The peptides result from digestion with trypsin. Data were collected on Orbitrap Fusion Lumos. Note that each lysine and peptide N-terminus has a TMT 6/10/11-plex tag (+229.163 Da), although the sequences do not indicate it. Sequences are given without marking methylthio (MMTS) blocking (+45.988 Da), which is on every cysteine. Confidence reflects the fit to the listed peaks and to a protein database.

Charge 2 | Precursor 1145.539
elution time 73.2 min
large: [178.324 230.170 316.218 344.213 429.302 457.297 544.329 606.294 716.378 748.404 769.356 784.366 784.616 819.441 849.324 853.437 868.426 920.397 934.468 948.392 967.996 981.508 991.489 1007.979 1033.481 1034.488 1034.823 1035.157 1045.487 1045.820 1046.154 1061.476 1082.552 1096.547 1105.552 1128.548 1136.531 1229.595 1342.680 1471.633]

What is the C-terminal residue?
Residue: glutamate (E).

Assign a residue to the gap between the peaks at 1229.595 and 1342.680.
The gap amounts to 113.085; the matching residue is leucine or isoleucine (L/I) at residue mass 113.084.

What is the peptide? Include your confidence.
NICY(+79.97)VITHGDAKDQE (99%)

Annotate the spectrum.
344.213 b(1); 230.170 cleaved tag; 991.489 y(7); 819.441 y(5); 849.324 b(4); 457.297 b(2); 1096.547 p-98^2; 948.392 b(5); 606.294 b(3); 1128.548 y(8); 429.302 a(2); 1061.476 b(6); 1229.595 y(9); 1007.979 b(13)^2; 920.397 a(5); 1342.680 y(10); 748.404 y(4); 934.468 y(6); 316.218 a(1); 1136.531 p-18^2; 544.329 int(DAK); 1033.481 a(6); 1471.633 b(10)

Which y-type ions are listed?
y4, y5, y6, y7, y8, y9 and y10.

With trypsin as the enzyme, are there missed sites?
Yes, 1; the enzyme did not cut after K12.